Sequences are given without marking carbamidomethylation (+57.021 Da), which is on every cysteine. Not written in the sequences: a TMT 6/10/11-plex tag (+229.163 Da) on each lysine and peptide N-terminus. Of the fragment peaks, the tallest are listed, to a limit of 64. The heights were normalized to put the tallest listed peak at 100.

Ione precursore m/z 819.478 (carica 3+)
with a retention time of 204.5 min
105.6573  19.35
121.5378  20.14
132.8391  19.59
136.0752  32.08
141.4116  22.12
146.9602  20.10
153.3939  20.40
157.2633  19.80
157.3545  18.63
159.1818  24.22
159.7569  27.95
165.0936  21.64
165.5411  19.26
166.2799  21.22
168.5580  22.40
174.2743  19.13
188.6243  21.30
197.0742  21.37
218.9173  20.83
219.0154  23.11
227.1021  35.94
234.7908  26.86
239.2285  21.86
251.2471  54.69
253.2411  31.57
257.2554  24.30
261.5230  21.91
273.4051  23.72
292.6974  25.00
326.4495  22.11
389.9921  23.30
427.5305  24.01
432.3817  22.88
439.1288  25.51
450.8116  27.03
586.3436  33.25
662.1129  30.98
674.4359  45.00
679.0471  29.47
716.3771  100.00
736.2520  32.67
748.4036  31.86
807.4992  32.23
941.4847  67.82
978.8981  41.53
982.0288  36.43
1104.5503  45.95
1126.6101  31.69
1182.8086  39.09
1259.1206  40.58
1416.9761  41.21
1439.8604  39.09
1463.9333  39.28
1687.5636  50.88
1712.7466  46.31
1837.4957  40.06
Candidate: QQTEPQYPEILLIAINK, 90%
Modifications: only the fixed ones; Chemical formula: C107[13C]8H188N24[15N]2O32; Calculated monoisotopic mass: 2455.4092 Da; Intensity explained: 18%; Bonds covered: 5 of 16; Protein match: Myosin VII (MGAL_10B076755, A0A8B6H951); Protein positions: 2088-2104; Order not shown by the fragments: Q1-E4, P5-Q6, P8-L11, A14-K17
Assignments:
mz,ion
674.44,y4
450.81,y6(2+)
716.38,b4
941.48,b6
1104.55,b7
136.08,imm(Y)

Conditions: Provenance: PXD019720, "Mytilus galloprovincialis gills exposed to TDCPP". Derived from Mytilus galloprovincialis. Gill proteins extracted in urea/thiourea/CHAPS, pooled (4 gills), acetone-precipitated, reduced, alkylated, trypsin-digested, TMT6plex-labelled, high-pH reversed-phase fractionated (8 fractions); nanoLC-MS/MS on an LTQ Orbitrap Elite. Sample details: run type: fraction series; material: gills; mixed conditions: control, solvent control (acetone) and TDCPP 10 µg/L at 7 and 28 days; extract: high pH reversed-phase peptide fraction; fraction: fraction 6. Proteins were digested with trypsin. The instrument in this experiment was LTQ Orbitrap Elite.